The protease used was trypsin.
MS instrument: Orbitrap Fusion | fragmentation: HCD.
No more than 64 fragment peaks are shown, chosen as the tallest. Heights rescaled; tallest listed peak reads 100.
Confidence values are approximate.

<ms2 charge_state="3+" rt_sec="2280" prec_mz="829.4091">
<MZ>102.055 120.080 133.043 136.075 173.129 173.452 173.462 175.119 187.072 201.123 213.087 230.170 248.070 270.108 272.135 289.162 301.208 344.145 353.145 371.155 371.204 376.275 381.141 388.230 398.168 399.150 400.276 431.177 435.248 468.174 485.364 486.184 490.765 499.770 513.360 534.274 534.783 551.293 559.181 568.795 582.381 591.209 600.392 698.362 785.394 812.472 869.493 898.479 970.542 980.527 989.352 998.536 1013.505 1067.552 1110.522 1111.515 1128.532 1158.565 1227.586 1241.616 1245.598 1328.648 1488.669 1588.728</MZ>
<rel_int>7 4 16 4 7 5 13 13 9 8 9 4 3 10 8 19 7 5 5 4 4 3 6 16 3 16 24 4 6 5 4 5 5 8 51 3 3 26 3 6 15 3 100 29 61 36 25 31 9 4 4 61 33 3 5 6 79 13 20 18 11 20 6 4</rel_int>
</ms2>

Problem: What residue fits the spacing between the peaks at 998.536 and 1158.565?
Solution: The gap is 160.029, which matches cysteine (C) with carbamidomethylation, residue mass 160.031.

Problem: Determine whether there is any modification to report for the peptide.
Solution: Yep: a TMT 6/10/11-plex tag on the N-terminus and carbamidomethylation on C9.

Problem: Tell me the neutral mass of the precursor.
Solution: First m/z − 1.00728, then × 3: 2485.205 Da.

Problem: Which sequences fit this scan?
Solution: (tmt)-AVISPDGEC(cam)SIDDLSFYVNR
Est. probability: 0.99

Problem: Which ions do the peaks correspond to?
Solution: 102.055 immonium E; 120.080 immonium F; 133.043 immonium C(cam); 136.075 immonium Y; 173.129 int. IS-CO; 175.119 y1; 187.072 int. GE; 201.123 int. IS; 213.087 int. PD; 230.170 tag ion; 248.070 int. C(cam)S; 270.108 int. PDG; 272.135 y2-NH3; 289.162 y2; 301.208 b1; 344.145 int. IDD; 371.204 y3-NH3; 388.230 y3; 398.168 int. SFY; 399.150 int. PDGE; 400.276 b2; 431.177 int. SIDD; 485.364 a3; 513.360 b3; 551.293 y4; 559.181 int. PDGEC(cam); 582.381 b4-H2O; 600.392 b4; 698.362 y5; 785.394 y6; 812.472 b6; 869.493 b7; 898.479 y7; 970.542 a8; 980.527 b8-H2O; 998.536 b8; 1013.505 y8; 1110.522 y9-H2O; 1111.515 y9-NH3; 1128.532 y9; 1158.565 b9; 1227.586 b10-H2O; 1241.616 y10; 1245.598 b10; 1328.648 y11; 1488.669 y12; 1588.728 b13

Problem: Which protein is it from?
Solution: A-kinase anchor protein 4 (AKAP4, Q5JQC9), residues 204 to 223.

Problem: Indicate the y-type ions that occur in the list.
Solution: y1, y2, y3, y4, y5, y6, y7, y8, y9, y10, y11 and y12.

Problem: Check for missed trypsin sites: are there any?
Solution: No missed cleavages.